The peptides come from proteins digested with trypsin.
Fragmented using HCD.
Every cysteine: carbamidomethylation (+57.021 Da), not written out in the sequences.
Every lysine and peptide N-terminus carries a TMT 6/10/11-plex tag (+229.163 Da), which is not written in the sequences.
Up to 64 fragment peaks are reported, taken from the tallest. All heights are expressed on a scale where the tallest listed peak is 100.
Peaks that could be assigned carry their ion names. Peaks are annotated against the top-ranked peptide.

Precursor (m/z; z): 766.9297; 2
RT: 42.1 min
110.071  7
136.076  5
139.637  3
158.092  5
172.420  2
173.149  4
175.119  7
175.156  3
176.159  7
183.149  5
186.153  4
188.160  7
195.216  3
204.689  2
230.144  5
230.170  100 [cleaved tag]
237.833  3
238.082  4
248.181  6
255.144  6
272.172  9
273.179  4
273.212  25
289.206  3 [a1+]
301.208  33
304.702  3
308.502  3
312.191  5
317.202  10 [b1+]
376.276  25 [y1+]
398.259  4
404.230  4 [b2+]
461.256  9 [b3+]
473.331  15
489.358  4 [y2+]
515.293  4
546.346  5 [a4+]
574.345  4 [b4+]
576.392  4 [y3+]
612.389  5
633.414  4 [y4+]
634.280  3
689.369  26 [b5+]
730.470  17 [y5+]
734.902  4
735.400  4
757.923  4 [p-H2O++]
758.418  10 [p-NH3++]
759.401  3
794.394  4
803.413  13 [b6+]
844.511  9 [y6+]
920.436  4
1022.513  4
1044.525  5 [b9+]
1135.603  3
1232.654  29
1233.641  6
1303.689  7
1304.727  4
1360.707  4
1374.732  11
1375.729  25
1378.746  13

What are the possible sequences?
SSGIDNPGSLK
Confidence: fairly confident, 90%